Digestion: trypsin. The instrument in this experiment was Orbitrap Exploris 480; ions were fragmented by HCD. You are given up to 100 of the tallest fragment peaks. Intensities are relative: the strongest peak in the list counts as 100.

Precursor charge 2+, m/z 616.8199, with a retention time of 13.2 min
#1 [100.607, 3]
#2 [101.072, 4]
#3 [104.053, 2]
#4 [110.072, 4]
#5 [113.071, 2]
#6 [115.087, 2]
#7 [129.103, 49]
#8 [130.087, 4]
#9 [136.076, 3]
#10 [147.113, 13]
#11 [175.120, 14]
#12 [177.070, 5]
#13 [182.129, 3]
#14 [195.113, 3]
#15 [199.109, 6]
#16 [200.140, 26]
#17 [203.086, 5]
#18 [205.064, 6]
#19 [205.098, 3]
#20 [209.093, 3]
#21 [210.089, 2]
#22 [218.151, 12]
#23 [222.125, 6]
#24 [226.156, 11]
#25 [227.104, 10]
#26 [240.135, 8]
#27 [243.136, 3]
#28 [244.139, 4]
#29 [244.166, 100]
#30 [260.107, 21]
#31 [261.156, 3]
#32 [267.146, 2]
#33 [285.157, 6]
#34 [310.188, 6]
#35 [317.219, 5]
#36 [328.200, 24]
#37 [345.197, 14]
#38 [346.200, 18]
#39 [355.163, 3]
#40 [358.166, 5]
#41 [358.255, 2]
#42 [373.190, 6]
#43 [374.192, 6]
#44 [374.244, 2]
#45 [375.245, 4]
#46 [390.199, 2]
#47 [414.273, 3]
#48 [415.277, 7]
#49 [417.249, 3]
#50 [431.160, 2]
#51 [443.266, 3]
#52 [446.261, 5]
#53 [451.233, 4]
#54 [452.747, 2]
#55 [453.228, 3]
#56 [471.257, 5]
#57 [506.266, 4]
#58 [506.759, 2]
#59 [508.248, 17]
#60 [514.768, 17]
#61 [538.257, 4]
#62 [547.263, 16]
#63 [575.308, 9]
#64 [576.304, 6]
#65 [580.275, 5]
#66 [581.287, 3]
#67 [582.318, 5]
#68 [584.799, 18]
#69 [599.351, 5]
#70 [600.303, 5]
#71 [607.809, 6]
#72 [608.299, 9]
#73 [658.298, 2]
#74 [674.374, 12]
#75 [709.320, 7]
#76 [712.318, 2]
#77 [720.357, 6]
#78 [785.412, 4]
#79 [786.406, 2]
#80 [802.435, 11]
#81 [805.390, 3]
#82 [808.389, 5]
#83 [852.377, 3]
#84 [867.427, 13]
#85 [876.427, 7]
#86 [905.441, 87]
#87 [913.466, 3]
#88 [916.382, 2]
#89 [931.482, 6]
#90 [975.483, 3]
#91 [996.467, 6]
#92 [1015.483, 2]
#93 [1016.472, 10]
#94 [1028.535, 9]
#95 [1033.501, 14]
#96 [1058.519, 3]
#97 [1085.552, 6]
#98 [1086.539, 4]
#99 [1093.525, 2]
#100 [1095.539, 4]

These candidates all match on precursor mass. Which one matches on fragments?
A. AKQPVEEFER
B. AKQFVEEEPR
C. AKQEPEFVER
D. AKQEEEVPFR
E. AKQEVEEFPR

A (AKQPVEEFER).

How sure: 0.99
Peak labels: imm Q at 101.07 | y1 at 175.12 | b2-H2O at 182.13 | b2 at 200.14 | b3-H2O at 310.19 | b3 at 328.20 | y5(2+) at 355.16 | y3 at 451.23 | y7(2+) at 453.23 | y8-H2O(2+) at 508.25 | y4 at 580.28 | prec-H2O(2+) at 607.81 | y5 at 709.32 | y6 at 808.39 | y7 at 905.44 | y8-H2O at 1015.48 | y8-NH3 at 1016.47 | y8 at 1033.50 | b9 at 1058.52
Likely co-fragmented peptide: M(ox)GPEQVEEVAK/2 at m/z 616.79, with y1 at 147.11 | b2 at 205.06 | y2 at 218.15 | y3 at 317.22 | b4 at 431.16 | y4 at 446.26 | y5 at 575.31 | y6 at 674.37 | y7 at 802.44 | b8 at 916.38 | y8 at 931.48 | y9 at 1028.54 | y10 at 1085.55